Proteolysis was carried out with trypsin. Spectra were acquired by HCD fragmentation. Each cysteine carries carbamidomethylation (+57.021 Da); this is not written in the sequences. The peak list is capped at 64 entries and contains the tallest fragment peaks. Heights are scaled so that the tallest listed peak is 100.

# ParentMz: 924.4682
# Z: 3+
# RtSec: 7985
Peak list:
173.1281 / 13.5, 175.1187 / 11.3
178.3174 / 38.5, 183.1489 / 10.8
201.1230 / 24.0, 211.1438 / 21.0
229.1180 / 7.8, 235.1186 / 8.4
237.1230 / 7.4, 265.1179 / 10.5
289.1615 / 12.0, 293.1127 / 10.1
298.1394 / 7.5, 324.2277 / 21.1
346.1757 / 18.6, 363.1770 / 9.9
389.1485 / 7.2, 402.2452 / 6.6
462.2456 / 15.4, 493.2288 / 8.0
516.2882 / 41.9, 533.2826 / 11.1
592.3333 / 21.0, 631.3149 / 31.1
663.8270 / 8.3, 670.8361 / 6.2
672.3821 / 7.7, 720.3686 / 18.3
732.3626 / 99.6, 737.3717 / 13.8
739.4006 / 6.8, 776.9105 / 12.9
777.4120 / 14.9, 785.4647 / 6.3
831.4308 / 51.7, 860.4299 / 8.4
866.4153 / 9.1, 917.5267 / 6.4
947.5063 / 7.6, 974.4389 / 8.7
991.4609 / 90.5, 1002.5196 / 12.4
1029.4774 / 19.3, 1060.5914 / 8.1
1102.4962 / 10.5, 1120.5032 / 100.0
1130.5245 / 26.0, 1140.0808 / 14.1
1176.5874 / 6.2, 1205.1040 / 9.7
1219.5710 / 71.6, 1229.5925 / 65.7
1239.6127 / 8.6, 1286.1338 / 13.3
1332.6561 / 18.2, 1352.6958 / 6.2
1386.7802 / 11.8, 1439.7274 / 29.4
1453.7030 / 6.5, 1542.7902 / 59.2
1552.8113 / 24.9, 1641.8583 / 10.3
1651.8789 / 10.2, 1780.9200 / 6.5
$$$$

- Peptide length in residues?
  Residues: 24.

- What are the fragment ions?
  173.1281	a2
175.1187	y1
183.1489	int(PL-CO)
201.1230	b2
211.1438	int(PL)
229.1180	int(VE)
235.1186	int(PH)
237.1230	int(TY-CO)
265.1179	int(TY)
289.1615	y2
293.1127	int(YE)
324.2277	int(PLI)
346.1757	b3-H2O
363.1770	int(PHQ)
389.1485	int(VEC)
402.2452	y3
462.2456	int(PHQV)
493.2288	b4
516.2882	y4
631.3149	y5
663.8270	b12(2+)
672.3821	int(PHQVPL)
720.3686	b13(2+)
732.3626	y6
776.9105	b14(2+)
777.4120	b14(2+) iso1
831.4308	y7
974.4389	y8-NH3
991.4609	y8
1002.5196	y17(2+)
1102.4962	y9-H2O
1120.5032	y9
1130.5245	b10
1140.0808	y20(2+)
1219.5710	y10
1229.5925	b11
1286.1338	y22(2+)
1332.6561	y11
1439.7274	b13
1542.7902	y13
1552.8113	b14
1641.8583	y14
1651.8789	b15
1780.9200	b16

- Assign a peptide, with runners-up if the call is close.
  VTYEGFAPHQVPLIVECVTDNINR (99%)